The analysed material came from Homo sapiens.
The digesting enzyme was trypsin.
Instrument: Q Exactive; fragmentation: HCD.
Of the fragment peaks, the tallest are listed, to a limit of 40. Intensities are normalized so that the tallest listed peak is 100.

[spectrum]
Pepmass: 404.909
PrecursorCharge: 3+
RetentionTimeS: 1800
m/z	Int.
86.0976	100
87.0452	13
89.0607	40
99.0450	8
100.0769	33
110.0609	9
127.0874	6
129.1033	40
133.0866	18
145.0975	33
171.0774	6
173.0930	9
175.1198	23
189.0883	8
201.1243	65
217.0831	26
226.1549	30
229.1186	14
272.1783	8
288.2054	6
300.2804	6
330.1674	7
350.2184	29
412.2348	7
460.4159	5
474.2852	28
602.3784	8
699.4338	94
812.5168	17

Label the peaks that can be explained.
175.1198 is y1, 288.2054 is y2, 474.2852 is y3, 602.3784 is y4, 699.4338 is y5, 350.2184 is y5++, 812.5168 is y6, 173.0930 is b2, 145.0975 is a2, 189.0883 is internal TD-CO, 201.1243 is internal DI-CO, 217.0831 is internal TD, 226.1549 is internal PK, 229.1186 is internal DI, 330.1674 is internal TDI, 412.2348 is internal PKW, 86.0976 is imm. L/I

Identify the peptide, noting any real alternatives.
ATDILPKWLR (99%)